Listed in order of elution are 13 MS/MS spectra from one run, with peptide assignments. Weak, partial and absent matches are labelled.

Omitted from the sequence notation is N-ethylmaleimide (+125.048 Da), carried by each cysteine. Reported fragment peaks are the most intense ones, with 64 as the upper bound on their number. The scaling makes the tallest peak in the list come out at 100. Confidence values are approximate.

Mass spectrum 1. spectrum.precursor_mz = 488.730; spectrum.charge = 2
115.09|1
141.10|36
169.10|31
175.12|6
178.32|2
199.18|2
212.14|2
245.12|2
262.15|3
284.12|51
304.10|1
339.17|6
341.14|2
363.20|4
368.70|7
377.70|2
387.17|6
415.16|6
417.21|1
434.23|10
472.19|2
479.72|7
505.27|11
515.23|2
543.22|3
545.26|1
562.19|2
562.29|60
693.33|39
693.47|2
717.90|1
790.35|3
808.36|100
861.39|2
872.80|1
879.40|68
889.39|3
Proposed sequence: PADMGAATSR 0.99
Formula: C38H65N13O15S | Monoisotopic mass: 975.4444 Da | Intensity explained: 93% | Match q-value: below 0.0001
Annotated peaks:
  808.36 y8
  879.40 y9
  562.29 y6
  284.12 b3
  693.33 y7
  141.10 a2
  169.10 b2
  505.27 y5
  434.23 y4
  479.72 p-H2O^2
  415.16 b4
  387.17 a4
  175.12 y1
  363.20 y3
  262.15 y2
  543.22 b6
  790.35 y8-H2O
  472.19 b5
  861.39 y9-H2O
  245.12 y2-NH3
  515.23 a6
  304.10 int. DMG

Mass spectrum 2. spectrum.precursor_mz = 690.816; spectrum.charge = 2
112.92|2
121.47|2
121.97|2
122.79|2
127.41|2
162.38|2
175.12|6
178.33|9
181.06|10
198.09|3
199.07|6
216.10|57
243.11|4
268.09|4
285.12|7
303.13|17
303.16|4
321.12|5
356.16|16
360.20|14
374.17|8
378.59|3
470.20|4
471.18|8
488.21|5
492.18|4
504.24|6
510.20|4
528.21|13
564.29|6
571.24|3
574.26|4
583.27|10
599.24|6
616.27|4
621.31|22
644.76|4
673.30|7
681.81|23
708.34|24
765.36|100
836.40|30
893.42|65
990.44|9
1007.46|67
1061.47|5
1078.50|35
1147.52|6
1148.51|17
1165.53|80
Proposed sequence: SQSANGAGSGGFGQR 0.99
Formula: C54H85N21O22 | Monoisotopic mass: 1379.6178 Da | Intensity explained: 91% | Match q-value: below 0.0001
Annotated peaks:
  765.36 y8
  1165.53 y13
  1007.46 y11
  893.42 y10
  216.10 b2
  1078.50 y12
  836.40 y9
  708.34 y7
  681.81 p-H2O^2
  621.31 y6
  303.13 b3
  1148.51 y13-NH3
  356.16 b4-H2O
  360.20 y3
  528.21 b6-NH3
  583.27 y13^2
  990.44 y11-NH3
  471.18 b5-NH3
  374.17 b4
  285.12 b3-H2O
  504.24 y11^2
  599.24 b7-NH3
  199.07 b2-NH3
  564.29 y5
  175.12 y1
  1147.52 y13-H2O
  1061.47 y12-NH3
  488.21 b5
  574.26 y13-H2O^2
  470.20 b5-H2O
  243.11 int. ANG
  616.27 b7
  198.09 b2-H2O

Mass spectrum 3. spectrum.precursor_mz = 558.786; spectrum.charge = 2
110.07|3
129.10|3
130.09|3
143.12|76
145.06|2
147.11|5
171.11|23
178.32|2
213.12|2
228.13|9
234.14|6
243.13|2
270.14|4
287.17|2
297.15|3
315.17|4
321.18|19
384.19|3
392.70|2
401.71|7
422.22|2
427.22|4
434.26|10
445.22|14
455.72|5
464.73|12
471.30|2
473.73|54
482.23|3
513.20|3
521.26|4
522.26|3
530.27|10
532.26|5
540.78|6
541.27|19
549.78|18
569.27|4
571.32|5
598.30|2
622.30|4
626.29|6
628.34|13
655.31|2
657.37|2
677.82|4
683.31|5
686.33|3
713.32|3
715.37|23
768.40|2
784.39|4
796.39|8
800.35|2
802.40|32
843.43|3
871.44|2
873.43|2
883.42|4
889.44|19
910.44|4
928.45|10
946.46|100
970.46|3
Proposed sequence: GLGSSSGHLSSK 0.99
Formula: C45H77N15O18 | Monoisotopic mass: 1115.5571 Da | Intensity explained: 84% | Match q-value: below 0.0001
Annotated peaks:
  946.46 y10
  143.12 a2
  473.73 y10^2
  802.40 y8
  715.37 y7
  171.11 b2
  321.18 y3
  889.44 y9
  549.78 p-H2O^2
  445.22 y9^2
  628.34 y6
  464.73 y10-H2O^2
  928.45 y10-H2O
  530.27 y11^2
  434.26 y4
  228.13 b3
  796.39 b9
  401.71 y8^2
  234.14 y2
  147.11 y1
  683.31 b8
  571.32 y5
  315.17 b4
  883.42 b10
  784.39 y8-H2O
  521.26 y11-H2O^2
  129.10 y1-H2O
  130.09 y1-NH3
  297.15 b4-H2O
  384.19 b5-H2O
  970.46 b11
  110.07 imm. H
  768.40 a9
  287.17 a4
  145.06 int. GS
  655.31 a8
  392.70 y8-H2O^2

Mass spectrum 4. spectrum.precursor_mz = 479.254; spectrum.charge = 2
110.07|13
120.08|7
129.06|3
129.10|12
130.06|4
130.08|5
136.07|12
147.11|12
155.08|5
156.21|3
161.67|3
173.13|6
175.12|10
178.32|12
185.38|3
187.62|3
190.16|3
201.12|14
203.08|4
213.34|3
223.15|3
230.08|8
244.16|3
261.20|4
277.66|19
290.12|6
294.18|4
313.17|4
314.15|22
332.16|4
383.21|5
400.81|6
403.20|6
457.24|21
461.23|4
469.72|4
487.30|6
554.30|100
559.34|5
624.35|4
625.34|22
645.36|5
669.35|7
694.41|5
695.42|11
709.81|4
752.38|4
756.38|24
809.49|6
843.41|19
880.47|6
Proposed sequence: LSMAPGPQR selected as M+1 0.99
Formula: C40H69N13O12S | Monoisotopic mass: 955.4909 Da | Intensity explained: 54% | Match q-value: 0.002
Annotated peaks:
  554.30 y5
  756.38 y7
  625.34 y6
  314.15 b3-H2O
  277.66 y5^2
  843.41 y8
  201.12 b2
  175.12 y1
  403.20 b4
  290.12 int. SMA
  173.13 a2
  155.08 int. PG
  313.17 y6^2
  332.16 b3
  203.08 int. MA

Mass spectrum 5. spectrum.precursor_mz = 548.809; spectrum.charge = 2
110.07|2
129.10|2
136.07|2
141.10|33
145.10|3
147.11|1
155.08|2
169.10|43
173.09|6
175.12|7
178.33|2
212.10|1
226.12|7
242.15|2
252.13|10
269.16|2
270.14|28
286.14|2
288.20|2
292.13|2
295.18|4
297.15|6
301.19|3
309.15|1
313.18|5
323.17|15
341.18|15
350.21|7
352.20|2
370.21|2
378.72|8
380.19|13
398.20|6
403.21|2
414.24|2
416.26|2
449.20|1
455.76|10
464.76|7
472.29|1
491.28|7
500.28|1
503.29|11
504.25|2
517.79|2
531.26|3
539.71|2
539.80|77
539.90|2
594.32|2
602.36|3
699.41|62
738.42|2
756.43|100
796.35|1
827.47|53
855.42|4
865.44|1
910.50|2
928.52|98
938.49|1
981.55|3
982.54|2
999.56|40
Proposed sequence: PATAGPVSQLR 0.99
Formula: C47H81N15O15 | Monoisotopic mass: 1095.6037 Da | Intensity explained: 93% | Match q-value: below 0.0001 | Source protein: Elongation factor 1 alpha-like protein (FGENESH: predicted gene_6.338, A0A0K3CGA3) | Residues: 219-229
Annotated peaks:
  756.43 y7
  928.52 y9
  539.80 p-H2O^2
  699.41 y6
  827.47 y8
  169.10 b2
  999.56 y10
  141.10 a2
  270.14 b3
  323.17 b4-H2O
  341.18 b4
  380.19 b5-H2O
  503.29 y4
  252.13 b3-H2O
  455.76 y9-H2O^2
  378.72 y7^2
  175.12 y1
  350.21 y6^2
  226.12 int. AGP
  464.76 y9^2
  491.28 y10-H2O^2
  398.20 b5
  173.09 int. AT
  313.18 a4
  602.36 y5
  981.55 y10-H2O
  145.10 int. AT-CO
  370.21 y7-NH3^2
  910.50 y9-H2O
  416.26 y3
  594.32 b7
  155.08 int. GP
  414.24 y8^2
  288.20 y2
  738.42 y7-H2O
  982.54 y10-NH3
  242.15 a3
  500.28 y10^2

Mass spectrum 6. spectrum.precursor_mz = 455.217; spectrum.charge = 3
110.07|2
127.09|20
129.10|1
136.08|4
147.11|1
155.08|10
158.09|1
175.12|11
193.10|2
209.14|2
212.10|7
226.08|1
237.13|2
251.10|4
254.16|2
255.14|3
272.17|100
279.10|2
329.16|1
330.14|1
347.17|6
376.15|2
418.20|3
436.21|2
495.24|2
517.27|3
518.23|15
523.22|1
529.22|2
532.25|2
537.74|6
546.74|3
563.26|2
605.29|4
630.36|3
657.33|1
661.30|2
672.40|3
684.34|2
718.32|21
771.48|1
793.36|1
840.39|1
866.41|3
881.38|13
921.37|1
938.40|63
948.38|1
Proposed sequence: GPGYGERPYDPR 0.80
Annotated peaks:
  272.17 y2
  127.09 a2
  175.12 y1
  155.08 b2
  212.10 b3
  537.74 b10-H2O^2
  605.29 y10^2
  136.08 imm. Y
  251.10 int. YD-CO
  255.14 y2-NH3
  546.74 b10^2
  254.16 y2-H2O
  436.21 y11^3
  279.10 int. YD
  532.25 y4-H2O
  376.15 int. PYD
  495.24 y8^2
  158.09 y1-NH3

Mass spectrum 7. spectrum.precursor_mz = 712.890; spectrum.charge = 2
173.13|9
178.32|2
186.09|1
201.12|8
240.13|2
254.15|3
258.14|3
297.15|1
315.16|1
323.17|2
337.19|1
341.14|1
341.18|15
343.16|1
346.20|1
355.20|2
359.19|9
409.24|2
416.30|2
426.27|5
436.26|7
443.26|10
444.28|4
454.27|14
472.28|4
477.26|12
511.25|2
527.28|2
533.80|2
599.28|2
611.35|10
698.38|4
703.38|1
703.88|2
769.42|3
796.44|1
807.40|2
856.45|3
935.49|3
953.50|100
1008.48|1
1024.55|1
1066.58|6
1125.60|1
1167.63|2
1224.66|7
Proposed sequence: TVGTIPSASPAPAQK 0.99
Formula: C62H105N17O21 | Monoisotopic mass: 1423.7671 Da | Intensity explained: 86% | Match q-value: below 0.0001
Annotated peaks:
  953.50 y10
  341.18 b4-H2O
  454.27 b5-H2O
  477.26 y10^2
  443.26 y4
  611.35 y6
  173.13 a2
  359.19 b4
  201.12 b2
  1224.66 y13
  1066.58 y11
  472.28 b5
  444.28 a5
  698.38 y7
  856.45 y9
  769.42 y8
  258.14 b3
  935.49 y10-H2O
  511.25 int. PSASPA
  1167.63 y12
  533.80 y11^2
  240.13 b3-H2O
  703.88 p-H2O^2
  337.19 int. PAPA
  346.20 y3
  343.16 int. PSAS
  297.15 int. PAQ

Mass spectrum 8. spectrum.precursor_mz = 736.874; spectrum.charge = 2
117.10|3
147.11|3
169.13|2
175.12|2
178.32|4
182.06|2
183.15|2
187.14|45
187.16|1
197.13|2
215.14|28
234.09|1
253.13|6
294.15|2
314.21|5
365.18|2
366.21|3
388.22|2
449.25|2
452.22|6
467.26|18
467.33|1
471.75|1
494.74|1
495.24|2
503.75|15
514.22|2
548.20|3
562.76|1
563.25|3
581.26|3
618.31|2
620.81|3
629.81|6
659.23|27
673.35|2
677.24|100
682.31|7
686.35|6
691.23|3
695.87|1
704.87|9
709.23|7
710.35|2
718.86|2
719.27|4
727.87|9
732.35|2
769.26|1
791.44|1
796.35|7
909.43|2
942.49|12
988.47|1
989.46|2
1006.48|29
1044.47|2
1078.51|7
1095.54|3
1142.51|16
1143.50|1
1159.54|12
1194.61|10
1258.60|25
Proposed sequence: TIVH[+15.9949]PLNTESAM[+15.9949]K 0.90
Formula: C62H105N17O22S | Monoisotopic mass: 1471.7341 Da | Intensity explained: 63% | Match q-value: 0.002
Annotated peaks:
  187.14 a2
  1006.48 y9
  215.14 b2
  1258.60 y11
  467.26 b4
  1142.51 y10-NH3
  503.75 y9^2
  1159.54 y10
  942.49 y9-CH4SO
  1194.61 y11-CH4SO
  704.87 p-CH4SO^2
  727.87 p-H2O^2
  796.35 y7
  682.31 y6
  629.81 y11^2
  452.22 y4
  253.13 int. VH[+15.9949]
  686.35 y12^2
  314.21 b3
  581.26 y5
  1095.54 y10-CH4SO
  620.81 y11-H2O^2
  366.21 int. IVH[+15.9949]
  563.25 y5-H2O
  147.11 y1
  294.15 y2
  909.43 y8
  732.35 y7-CH4SO
  495.24 y9-NH3^2
  197.13 b2-H2O
  618.31 y6-CH4SO
  365.18 y3
  449.25 b4-H2O
  388.22 y4-CH4SO
  989.46 y9-NH3
  791.44 b7
  494.74 y9-H2O^2
  988.47 y9-H2O

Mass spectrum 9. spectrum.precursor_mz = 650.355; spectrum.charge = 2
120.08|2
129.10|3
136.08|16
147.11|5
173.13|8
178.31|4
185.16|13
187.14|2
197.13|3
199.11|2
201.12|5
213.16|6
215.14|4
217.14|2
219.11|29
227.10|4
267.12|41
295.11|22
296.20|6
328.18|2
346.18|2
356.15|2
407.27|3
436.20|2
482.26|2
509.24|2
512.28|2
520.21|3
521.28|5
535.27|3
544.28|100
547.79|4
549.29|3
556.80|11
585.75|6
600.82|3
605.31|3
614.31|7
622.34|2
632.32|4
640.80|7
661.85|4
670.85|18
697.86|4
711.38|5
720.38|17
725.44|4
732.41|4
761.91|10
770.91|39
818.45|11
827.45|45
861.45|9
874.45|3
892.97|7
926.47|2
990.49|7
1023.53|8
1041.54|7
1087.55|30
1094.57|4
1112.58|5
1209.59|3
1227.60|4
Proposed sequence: VLPEELEETLK 0.99
Formula: C58H98N12O21 | Monoisotopic mass: 1298.6969 Da | Intensity explained: 31% | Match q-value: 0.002
Annotated peaks:
  544.28 y9^2
  1087.55 y9
  185.16 a2
  861.45 y7
  990.49 y8
  213.16 b2
  147.11 y1
  732.41 y6
  600.82 y10^2
  129.10 y1-H2O
  535.27 y9-H2O^2
  356.15 int. PEE

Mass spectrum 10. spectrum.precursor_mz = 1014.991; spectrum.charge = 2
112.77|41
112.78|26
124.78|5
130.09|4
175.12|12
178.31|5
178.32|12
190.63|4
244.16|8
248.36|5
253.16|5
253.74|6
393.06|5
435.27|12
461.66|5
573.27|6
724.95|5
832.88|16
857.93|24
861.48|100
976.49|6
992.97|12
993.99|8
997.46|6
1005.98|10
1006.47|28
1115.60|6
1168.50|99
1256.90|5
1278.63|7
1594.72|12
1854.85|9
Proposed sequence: GQEQYQYRDPVTEFLR 0.90
Formula: C90H133N25O29 | Monoisotopic mass: 2027.9701 Da | Intensity explained: 59% | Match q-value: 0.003
Annotated peaks:
  861.48 y7
  1168.50 b9
  1006.47 p-NH3^2
  857.93 y13^2
  1594.72 b13
  175.12 y1
  435.27 y3
  1005.98 p-H2O^2
  1854.85 b15

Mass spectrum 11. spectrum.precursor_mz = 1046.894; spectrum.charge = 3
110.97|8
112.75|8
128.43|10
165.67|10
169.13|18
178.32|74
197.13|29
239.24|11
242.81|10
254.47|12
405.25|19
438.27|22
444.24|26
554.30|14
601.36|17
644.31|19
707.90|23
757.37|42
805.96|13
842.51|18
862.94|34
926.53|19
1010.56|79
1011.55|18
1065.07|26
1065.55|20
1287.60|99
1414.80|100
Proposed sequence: TRPPTVASSLPPPIPVIQPSSSTAPSEPEAK 0.60
Annotated peaks:
  1414.80 b14
  1287.60 y13
  1010.56 b10
  757.37 y7
  862.94 y17^2
  197.13 int. PV
  1065.07 y21^2
  444.24 y4
  707.90 b14^2
  438.27 int. PVIQ
  644.31 y13^2
  405.25 int. LPPP
  926.53 b18^2
  169.13 int. PV-CO
  601.36 int. PPPIPV
  805.96 b16^2

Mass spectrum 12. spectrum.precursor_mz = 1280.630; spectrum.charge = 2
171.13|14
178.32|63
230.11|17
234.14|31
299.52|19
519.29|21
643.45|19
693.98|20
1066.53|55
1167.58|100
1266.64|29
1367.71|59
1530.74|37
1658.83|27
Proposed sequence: TIQTLESEQYTVTGATNGFWVSK 0.90
Formula: C114H174N28O39 | Monoisotopic mass: 2559.2493 Da | Intensity explained: 73% | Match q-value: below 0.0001
Annotated peaks:
  1167.58 y11
  1367.71 y13
  1066.53 y10
  1530.74 y14
  234.14 y2
  1266.64 y12
  1658.83 y15
  519.29 y4
  230.11 int. QT

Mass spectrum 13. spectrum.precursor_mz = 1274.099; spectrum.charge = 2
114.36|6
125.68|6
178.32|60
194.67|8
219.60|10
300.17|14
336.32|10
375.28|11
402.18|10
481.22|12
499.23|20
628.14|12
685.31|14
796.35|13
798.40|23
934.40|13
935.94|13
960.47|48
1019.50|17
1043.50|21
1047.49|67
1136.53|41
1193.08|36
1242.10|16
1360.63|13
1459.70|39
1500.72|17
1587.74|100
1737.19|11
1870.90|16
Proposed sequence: ANNYEEGRIPSEVQPWSQWIGS 0.90
Formula: C113H163N31O37 | Monoisotopic mass: 2546.1826 Da | Intensity explained: 75% | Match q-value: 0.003
Annotated peaks:
  1587.74 b14
  1047.49 b9
  960.47 y8
  1136.53 b19^2
  1459.70 b13
  1193.08 b20^2
  798.40 int. PWSQWI
  1043.50 b18^2
  499.23 int. QPWS
  1019.50 a9
  1500.72 y13
  1870.90 b16
  300.17 int. WI
  685.31 int. PWSQW
  934.40 b8
  1360.63 b12
  935.94 b16^2
  402.18 int. WSQ

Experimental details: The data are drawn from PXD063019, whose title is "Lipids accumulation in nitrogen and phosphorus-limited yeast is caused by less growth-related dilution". Organisms in this study: Yarrowia lipolytica and Rhodotorula toruloides. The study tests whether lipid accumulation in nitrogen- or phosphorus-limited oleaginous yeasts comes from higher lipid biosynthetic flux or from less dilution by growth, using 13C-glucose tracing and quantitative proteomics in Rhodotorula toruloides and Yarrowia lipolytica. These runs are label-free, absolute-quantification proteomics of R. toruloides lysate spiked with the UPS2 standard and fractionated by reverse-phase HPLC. Recorded for this sample: strain: IFO0880; material: cells; method: label-free data-dependent acquisition, Orbitrap Fusion Lumos. Digestion: trypsin. Fragmentation used: HCD.